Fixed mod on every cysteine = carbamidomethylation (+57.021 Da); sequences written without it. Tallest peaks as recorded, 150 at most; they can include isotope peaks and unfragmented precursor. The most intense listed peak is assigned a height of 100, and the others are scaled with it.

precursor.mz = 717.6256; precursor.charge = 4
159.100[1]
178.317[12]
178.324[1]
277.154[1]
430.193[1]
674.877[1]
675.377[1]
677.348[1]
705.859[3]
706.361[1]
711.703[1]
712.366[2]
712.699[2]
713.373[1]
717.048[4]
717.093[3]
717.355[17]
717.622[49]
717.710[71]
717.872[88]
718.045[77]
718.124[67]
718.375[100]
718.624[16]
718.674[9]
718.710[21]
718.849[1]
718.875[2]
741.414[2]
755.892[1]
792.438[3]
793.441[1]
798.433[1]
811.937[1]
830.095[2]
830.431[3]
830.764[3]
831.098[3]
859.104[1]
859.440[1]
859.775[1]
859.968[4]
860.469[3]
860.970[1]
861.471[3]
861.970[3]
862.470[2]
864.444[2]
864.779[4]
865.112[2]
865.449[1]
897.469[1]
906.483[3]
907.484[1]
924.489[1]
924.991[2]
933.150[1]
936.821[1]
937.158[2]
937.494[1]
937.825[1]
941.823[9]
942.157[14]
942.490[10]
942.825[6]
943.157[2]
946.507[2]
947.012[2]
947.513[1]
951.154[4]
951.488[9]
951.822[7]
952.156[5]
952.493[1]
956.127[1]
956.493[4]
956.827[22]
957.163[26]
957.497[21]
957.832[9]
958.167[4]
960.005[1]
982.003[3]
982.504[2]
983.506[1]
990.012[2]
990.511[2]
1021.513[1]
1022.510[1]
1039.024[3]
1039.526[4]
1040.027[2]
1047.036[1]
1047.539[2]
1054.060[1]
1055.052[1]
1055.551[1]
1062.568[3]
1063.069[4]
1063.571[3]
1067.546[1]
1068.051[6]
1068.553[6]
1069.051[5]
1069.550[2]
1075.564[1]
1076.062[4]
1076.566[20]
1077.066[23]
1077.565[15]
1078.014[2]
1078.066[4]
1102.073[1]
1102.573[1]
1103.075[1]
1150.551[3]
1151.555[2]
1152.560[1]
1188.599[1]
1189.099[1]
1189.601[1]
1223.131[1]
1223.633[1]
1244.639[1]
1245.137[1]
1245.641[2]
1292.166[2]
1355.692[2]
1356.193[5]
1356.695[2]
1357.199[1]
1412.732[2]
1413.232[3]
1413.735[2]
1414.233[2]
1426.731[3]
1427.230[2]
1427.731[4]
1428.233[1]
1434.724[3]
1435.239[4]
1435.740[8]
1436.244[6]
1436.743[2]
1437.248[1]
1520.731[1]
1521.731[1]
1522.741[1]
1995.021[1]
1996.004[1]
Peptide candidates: {"YISKPWNDEELQLVLQQTLEHQR": "99%"}
PTMs: none
Formula: C128H199N35O40
Calculated mass: 2866.4614 Da
Backbone bonds with an ion: 12 of 22
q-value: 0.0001
Order not fixed by the main ion series: Y1-I2, P5-W6, E10-Q12, L13-L15, Q16-T18, L19-E20, H21-Q22
Peaks accounted for: y8 = 1039.526, y16^2 = 990.012, y17^2 = 1047.036, y19^2 = 1188.599, y21^3 = 864.444, z1 = 159.100, z11^2 = 674.877, z14^2 = 859.968, z15^2 = 924.489, z16^2 = 982.003, z17^2 = 1039.024, z20^2 = 1244.639, z20^3 = 830.095, z21^3 = 859.104, b2 = 277.154, c6 = 792.438, c7 = 906.483, c8 = 1021.513, c9 = 1150.551, c12 = 1520.731, c18^2 = 1102.073, c20^2 = 1223.131, c22^2 = 1355.692, precursor^4 = 717.622, precursor^3 = 956.493, z11^2+i = 675.377, precursor^4+i = 717.872, precursor^4+2i = 718.124, precursor^4+3i = 718.375, c6+i = 793.441, z20^3+i = 830.431, z20^3+2i = 830.764, z20^3+3i = 831.098, z21^3+i = 859.440, z21^3+2i = 859.775, z14^2+i = 860.469, z14^2+2i = 860.970, y21^3+i = 864.779, y21^3+2i = 865.112, y21^3+3i = 865.449, c7+i = 907.484, z15^2+i = 924.991, z16^2+i = 982.504, y16^2+i = 990.511, c8+i = 1022.510, c18^2+i = 1102.573, c18^2+2i = 1103.075, c9+i = 1151.555, c9+2i = 1152.560, y19^2+i = 1189.099, y19^2+2i = 1189.601, c20^2+i = 1223.633, z20^2+i = 1245.137, z20^2+2i = 1245.641, c22^2+i = 1356.193, c22^2+2i = 1356.695, c22^2+3i = 1357.199, c12+i = 1521.731, c12+2i = 1522.741

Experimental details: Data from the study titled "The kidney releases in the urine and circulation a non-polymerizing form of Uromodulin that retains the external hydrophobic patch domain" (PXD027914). Experimental condition: organism: Homo sapiens; method: Orbitrap Fusion Lumos, trypsin digest, EThcD. Digest: trypsin. The data were collected using EThcD fragmentation.